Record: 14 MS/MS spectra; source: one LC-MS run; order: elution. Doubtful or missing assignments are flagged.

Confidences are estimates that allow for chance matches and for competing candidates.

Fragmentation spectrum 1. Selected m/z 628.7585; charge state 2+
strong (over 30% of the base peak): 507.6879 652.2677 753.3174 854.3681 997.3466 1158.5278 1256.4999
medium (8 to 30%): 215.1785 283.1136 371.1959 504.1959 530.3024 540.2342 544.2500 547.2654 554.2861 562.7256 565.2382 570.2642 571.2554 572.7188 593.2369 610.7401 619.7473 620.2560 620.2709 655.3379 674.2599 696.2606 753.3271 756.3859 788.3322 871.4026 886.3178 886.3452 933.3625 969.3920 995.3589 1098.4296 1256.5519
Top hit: ASEDTTSGS(ph)PPK
Certainty: 99%
Mods: phosphorylation on S9 | Monoisotopic mass: 1255.4969 Da | Error: +4.4 ppm
Peak annotations:
- b5, 504.1959
- y11-H3PO4(2+), 544.2500
- y6-H3PO4, 554.2861
- y5, 565.2382
- y11(2+), 593.2369
- p-H2O(2+), 619.7473
- y6, 652.2677
- y7-H3PO4, 655.3379
- b7-H2O, 674.2599
- y7, 753.3174
- y8-H3PO4, 756.3859
- y8, 854.3681
- y9, 969.3920
- y10, 1098.4296
- p, 1256.4999

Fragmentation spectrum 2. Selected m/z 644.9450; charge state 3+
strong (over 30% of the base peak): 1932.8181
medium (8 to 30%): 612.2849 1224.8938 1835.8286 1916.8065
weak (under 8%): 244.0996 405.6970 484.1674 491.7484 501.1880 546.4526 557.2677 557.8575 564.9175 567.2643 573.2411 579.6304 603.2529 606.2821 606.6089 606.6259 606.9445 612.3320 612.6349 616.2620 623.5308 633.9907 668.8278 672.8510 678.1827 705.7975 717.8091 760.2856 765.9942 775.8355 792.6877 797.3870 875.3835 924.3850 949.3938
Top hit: RSSLSSHS(ph)HQS(ph)QIYR
Certainty: 10%
Other contenders: RSSLSSHSHQS(ph)QIY(ph)R (5%); RSSLS(ph)SHSHQS(ph)QIYR (5%); RSS(ph)LSSHSHQS(ph)QIYR (5%)
Too few site-determining ions to place the modification firmly.
Peak annotations (top candidate):
- p-H3PO4(3+), 612.2849
- p, 1932.8181

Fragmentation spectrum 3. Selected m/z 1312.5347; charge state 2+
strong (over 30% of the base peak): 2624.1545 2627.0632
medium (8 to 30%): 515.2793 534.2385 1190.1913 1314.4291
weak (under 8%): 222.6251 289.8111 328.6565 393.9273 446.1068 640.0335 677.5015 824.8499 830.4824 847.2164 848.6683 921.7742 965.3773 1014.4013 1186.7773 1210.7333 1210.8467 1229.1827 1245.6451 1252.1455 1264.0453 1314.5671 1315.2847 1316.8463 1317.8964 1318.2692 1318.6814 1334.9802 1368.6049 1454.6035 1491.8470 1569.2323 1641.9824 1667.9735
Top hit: REEDEPEERSGDET(ph)PGSEVPGDK
Certainty: 30%
Other contenders: REEDEPEERSGDETPGS(ph)EVPGDK (20%); REEDEPEERS(ph)GDETPGSEVPGDK (5%)
Too few site-determining ions to place the modification firmly.
Peak annotations (top candidate):
- y5, 515.2793
- b8, 1014.4013
- b11, 1314.5671

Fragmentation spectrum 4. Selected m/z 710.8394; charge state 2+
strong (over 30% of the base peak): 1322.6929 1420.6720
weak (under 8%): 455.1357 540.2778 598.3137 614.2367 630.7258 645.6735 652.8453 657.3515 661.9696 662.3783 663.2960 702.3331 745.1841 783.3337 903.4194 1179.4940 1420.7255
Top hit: KLSS(ph)GETVTYQK
Certainty: 20%
Other contenders: KLS(ph)SGETVTYQK (20%); KLSSGET(ph)VTYQK (10%)
Too few site-determining ions to place the modification firmly.
Peak annotations (top candidate):
- p-NH3(2+), 702.3331
- b7, 783.3337
- y10, 1179.4940
- p, 1420.6720

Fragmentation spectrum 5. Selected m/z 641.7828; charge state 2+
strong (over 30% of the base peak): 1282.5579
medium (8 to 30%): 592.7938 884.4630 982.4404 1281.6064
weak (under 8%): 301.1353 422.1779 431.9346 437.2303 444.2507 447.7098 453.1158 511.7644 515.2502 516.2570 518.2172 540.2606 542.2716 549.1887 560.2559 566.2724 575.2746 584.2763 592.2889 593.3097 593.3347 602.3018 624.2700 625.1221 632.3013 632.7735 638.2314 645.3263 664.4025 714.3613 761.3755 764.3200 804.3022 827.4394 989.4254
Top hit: YHGLS(ph)PSSQAR
Certainty: 98%
Mods: phosphorylation on S5 | Monoisotopic mass: 1281.5503 Da | Error: +0.6 ppm
Peak annotations:
- b2, 301.1353
- b5-H3PO4, 540.2606
- y10(2+), 560.2559
- p-H3PO4(2+), 592.7938
- p-H2O(2+), 632.7735
- b5, 638.2314
- y6, 645.3263
- y7-H3PO4, 714.3613
- b7-H2O, 804.3022
- y8-H3PO4, 827.4394
- y9-H3PO4, 884.4630
- y9, 982.4404
- p, 1282.5579

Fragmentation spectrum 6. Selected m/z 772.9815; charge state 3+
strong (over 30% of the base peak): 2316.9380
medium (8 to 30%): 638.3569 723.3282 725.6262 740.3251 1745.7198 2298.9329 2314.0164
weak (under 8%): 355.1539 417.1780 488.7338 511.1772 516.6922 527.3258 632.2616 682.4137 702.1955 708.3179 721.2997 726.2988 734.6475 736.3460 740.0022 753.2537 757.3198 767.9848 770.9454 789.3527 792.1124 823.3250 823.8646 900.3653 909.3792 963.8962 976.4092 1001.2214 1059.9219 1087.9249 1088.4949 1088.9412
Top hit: AAGDGEATTPEERES(ph)PTVS(ph)PR
Certainty: 75%
Other contenders: AAGDGEATTPEERES(ph)PT(ph)VSPR (10%)
Too few site-determining ions to place the modification firmly.
Peak annotations (top candidate):
- y8(2+), 516.6922
- y6-H3PO4, 638.3569
- y12-H3PO4(2+), 723.3282
- y19(3+), 725.6262
- y6, 736.3460
- p-H3PO4(3+), 740.3251
- y15-NH3(2+), 900.3653
- y19(2+), 1087.9249
- y14, 1745.7198
- p, 2316.9380

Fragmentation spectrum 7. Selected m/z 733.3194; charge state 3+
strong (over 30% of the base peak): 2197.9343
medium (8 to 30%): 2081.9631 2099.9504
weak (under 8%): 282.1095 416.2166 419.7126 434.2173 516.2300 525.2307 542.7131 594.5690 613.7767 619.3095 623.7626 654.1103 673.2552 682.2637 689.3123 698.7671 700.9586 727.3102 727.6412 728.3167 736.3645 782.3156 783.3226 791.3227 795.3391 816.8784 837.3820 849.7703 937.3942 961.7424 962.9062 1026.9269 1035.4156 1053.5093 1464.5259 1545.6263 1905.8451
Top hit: KSEAGHASS(ph)PDSEVTSLC(cam)QK
Certainty: 65%
Other contenders: KSEAGHAS(ph)SPDSEVTSLC(cam)QK (15%); KSEAGHASSPDS(ph)EVTSLC(cam)QK (5%)
Too few site-determining ions to place the modification firmly.
Peak annotations (top candidate):
- b4, 416.2166
- b11-H3PO4(2+), 525.2307
- b13-H2O(2+), 673.2552
- b13(2+), 682.2637
- p-H2O(3+), 727.3102
- p-NH3(3+), 727.6412
- y6, 736.3645
- b15(2+), 782.3156
- b9-H3PO4, 837.3820
- y19-NH3(2+), 1026.9269
- y19(2+), 1035.4156
- b15-H2O, 1545.6263
- p, 2197.9343

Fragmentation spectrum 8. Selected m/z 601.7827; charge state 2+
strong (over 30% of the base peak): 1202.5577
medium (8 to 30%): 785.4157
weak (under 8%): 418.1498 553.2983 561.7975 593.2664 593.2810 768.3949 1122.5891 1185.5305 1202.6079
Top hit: RLAELSDY(ph)R
Certainty: 60%
Peak annotations:
- y2, 418.1498
- p-NH3(2+), 593.2664
- b7-NH3, 768.3949
- b7, 785.4157
- p, 1202.5577

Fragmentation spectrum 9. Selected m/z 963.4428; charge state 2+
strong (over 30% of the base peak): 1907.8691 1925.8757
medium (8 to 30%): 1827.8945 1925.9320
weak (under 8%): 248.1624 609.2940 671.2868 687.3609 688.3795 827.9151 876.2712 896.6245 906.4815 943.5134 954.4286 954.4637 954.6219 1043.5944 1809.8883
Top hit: EEETS(ph)IDVAGKPNEVTK
Certainty: 65%
Other contenders: EEET(ph)SIDVAGKPNEVTK (25%)
Too few site-determining ions to place the modification firmly.
Peak annotations (top candidate):
- y2, 248.1624
- b6-H3PO4, 671.2868
- y6, 687.3609
- y9, 943.5134
- p-H2O(2+), 954.4286
- p, 1925.8757

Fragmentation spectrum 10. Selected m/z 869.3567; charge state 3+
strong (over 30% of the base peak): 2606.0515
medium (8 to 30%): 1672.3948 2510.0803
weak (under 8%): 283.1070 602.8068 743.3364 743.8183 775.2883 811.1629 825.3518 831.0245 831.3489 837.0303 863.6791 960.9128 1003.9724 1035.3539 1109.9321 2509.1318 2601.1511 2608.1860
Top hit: (pyro)-QNGSNDSDRYS(ph)DNEEDSKIELK
Certainty: 35%
Other contenders: (pyro)-QNGSNDSDRY(ph)SDNEEDSKIELK (20%)
Too few site-determining ions to place the modification firmly.
Peak annotations (top candidate):
- b3, 283.1070
- y10(2+), 602.8068
- y12(2+), 743.8183
- y13(2+), 825.3518
- p-NH3(3+), 863.6791
- y15(2+), 960.9128
- p, 2606.0515

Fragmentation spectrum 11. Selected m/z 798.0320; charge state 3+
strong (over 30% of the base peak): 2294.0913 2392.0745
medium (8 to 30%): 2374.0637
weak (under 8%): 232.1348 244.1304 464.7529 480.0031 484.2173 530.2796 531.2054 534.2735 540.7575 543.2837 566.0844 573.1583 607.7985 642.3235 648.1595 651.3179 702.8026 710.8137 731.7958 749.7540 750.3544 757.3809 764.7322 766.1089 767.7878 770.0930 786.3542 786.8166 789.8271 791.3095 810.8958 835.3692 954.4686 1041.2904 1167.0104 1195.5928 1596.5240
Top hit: RLDSDAVNTIESQSVS(ph)PDHNK
Certainty: 70%
Other contenders: RLDSDAVNTIESQS(ph)VSPDHNK (15%)
Too few site-determining ions to place the modification firmly.
Peak annotations (top candidate):
- y2-NH3, 244.1304
- b10-H2O(2+), 534.2735
- y10-H3PO4(2+), 540.7575
- b10(2+), 543.2837
- b11(2+), 607.7985
- b12-H2O(2+), 642.3235
- b12(2+), 651.3179
- y12(2+), 710.8137
- b14-NH3(2+), 750.3544
- b7, 757.3809
- b9-H2O, 954.4686
- p, 2392.0745

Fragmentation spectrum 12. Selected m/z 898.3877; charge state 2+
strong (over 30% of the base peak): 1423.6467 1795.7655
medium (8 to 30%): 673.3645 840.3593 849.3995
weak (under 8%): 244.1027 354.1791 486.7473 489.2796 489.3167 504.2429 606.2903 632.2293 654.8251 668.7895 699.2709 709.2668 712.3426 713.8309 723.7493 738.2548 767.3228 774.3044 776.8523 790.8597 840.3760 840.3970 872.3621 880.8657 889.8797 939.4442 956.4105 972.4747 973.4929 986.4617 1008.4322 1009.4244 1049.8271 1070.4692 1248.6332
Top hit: ENEPQQMVS(ph)PSNSLR
Certainty: 99%
Mods: phosphorylation on S9 | Monoisotopic mass: 1794.7608 Da | Error: +0.0 ppm
Peak annotations:
- int. PQQ, 354.1791
- y9-H3PO4(2+), 486.7473
- y4, 489.2796
- y6, 673.3645
- b6-NH3, 709.2668
- y13(2+), 776.8523
- y7, 840.3593
- p-H3PO4(2+), 849.3995
- p-NH3(2+), 889.8797
- y8, 939.4442
- b8, 956.4105
- y9-H3PO4, 972.4747
- y9, 1070.4692
- y12, 1423.6467
- p, 1795.7655

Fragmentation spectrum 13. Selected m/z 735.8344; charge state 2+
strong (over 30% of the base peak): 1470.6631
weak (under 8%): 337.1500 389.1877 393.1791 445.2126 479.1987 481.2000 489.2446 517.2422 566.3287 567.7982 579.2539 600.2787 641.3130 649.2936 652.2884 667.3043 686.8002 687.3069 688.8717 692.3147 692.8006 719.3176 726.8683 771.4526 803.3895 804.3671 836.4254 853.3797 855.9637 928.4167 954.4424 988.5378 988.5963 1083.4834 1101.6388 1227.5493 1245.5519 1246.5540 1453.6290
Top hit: PQYQTWEEFSR
Certainty: 90%
Mods: none | Monoisotopic mass: 1469.6575 Da | Error: -2.2 ppm
Peak annotations:
- b3, 389.1877
- a4, 489.2446
- b4, 517.2422
- b5-H2O, 600.2787
- y5-H2O, 649.2936
- y5, 667.3043
- y10(2+), 687.3069
- b6, 804.3671
- y6, 853.3797
- y7, 954.4424
- y9-H2O, 1227.5493
- y9, 1245.5519
- p, 1470.6631

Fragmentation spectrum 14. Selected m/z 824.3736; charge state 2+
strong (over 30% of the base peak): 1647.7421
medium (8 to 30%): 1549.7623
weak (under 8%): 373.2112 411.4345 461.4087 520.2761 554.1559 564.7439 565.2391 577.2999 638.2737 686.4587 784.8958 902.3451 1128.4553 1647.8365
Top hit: RDS(ph)DSFLNIFPEK
Certainty: 75%
Other contenders: RDSDS(ph)FLNIFPEK (15%)
Too few site-determining ions to place the modification firmly.
Peak annotations (top candidate):
- y3, 373.2112
- y4, 520.2761
- b4, 554.1559
- b9(2+), 564.7439
- b10(2+), 638.2737
- b9, 1128.4553
- p, 1647.7421

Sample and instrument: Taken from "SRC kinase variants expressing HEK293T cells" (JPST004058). Sample: Homo sapiens. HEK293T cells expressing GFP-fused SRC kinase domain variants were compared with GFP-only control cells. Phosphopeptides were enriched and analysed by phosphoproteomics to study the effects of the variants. Experimental condition: strain: HEK293T; material: cell lysate; extract: TiO2 phosphopeptide enrichment. Digestion protease: trypsin.